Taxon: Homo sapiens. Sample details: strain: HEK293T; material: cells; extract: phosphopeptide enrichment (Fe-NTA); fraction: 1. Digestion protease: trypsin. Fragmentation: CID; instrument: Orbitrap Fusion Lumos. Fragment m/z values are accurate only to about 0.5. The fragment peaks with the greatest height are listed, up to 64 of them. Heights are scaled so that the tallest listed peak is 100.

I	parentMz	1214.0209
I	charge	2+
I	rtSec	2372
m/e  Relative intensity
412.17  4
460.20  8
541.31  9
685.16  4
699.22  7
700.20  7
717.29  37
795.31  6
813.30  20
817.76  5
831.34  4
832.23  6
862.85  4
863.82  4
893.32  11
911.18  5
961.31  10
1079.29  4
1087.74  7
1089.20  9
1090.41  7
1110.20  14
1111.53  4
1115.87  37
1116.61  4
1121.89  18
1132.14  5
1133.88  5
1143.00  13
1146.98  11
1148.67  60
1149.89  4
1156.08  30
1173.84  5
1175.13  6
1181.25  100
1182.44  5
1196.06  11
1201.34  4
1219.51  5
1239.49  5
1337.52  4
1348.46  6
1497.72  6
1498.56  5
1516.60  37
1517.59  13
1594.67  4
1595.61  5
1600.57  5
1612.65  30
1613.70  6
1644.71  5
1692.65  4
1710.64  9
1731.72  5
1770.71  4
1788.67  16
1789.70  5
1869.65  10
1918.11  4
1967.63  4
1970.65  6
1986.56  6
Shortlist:
#1 [TMT6plex]-LS[Phospho]EGSQPAEEEEDQETPSR (98%)
Modifications: a TMT 6/10/11-plex tag on the N-terminus and phosphorylation on S2 | Molecular formula: C92[13C]4H153N25[15N]O45P | Precursor error: -2.2 ppm | Intensity explained: 41% | Bonds covered: 11 of 18 | Protein's organism: Homo sapiens | Residues the ladder does not order: L1-E3, P7-A8, Q14-E15, T16-R19
Marked peaks: 460.20 y4, 717.29 y6, 832.23 y7, 961.31 y8, 1219.51 y10, 1348.46 y11, 1516.60 y13, 1644.71 y14, 1731.72 y15, 1788.67 y16, 1337.52 b10, 1595.61 b12, 1710.64 b13, 1967.63 b15, 699.22 y6-H2O, 700.20 y6-NH3, 1770.71 y16-H2O, 412.17 b2-H3PO4, 541.31 b3-H3PO4, 813.30 b6-H3PO4, 893.32 b6-H2O, 1239.49 b10-H3PO4, 1497.72 b12-H3PO4, 1612.65 b13-H3PO4, 1692.65 b13-H2O, 1869.65 b15-H3PO4, 1517.59 y13 iso1, 1613.70 b13-H3PO4 iso1, 1789.70 y16 iso1